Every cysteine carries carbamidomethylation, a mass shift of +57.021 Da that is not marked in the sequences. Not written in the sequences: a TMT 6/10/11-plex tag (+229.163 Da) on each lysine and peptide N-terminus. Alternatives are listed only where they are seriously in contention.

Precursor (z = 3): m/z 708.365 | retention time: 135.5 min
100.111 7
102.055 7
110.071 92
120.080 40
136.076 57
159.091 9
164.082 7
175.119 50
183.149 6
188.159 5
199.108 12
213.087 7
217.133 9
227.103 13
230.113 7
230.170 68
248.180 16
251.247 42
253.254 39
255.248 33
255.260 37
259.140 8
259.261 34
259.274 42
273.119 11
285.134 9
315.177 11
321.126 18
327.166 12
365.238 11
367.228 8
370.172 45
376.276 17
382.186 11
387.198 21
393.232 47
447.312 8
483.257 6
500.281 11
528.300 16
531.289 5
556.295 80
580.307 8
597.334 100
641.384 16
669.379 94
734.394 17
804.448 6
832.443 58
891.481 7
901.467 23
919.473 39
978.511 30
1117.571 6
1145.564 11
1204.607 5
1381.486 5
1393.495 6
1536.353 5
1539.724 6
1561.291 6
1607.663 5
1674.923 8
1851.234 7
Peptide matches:
- YYLYSPEPFHPLPDR: 99%
Monoisotopic mass: 2122.0727 Da
Intensity explained: 71%
Backbone bonds with an ion: 11 of 14
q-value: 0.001
Protein: Acetyl-CoA hydrolase (MGAL_10B076283, A0A8B6CDR5)
Protein positions: 270-284
Protein's organism: Mytilus galloprovincialis
Order taken from the database: P6-E7, P8-F9, P13-D14
Fragment annotation: imm(E) (102.06), imm(H) (110.07), imm(F) (120.08), imm(Y) (136.08), y1 (175.12), internal-PE-CO (199.11), internal-PD (213.09), internal-PE (227.10), intact tag (230.17), y2-NH3 (273.12), internal-FH (285.13), a1 (365.24), y3-NH3 (370.17), internal-PFH (382.19), y3 (387.20), b1 (393.23), y4-NH3 (483.26), y4 (500.28), a2 (528.30), b2 (556.30), y5-NH3 (580.31), y5 (597.33), a3 (641.38), b3 (669.38), y6 (734.39), a4 (804.45), b4 (832.44), a5 (891.48), b5-H2O (901.47), b5 (919.47), y8 (978.51), a7 (1117.57), b7 (1145.56), y10 (1204.61)

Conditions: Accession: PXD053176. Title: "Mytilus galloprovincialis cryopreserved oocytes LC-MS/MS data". Biological source: Mytilus galloprovincialis. Sample details: material: oocytes; multiplexed conditions: seawater control, DMSO 1.5 M, ethylene glycol 1.5 M, each cryoprotectant with flash freezing or monitored slow freezing; fraction: 5. Digestion enzyme: trypsin. Which instrument? LTQ Orbitrap Elite.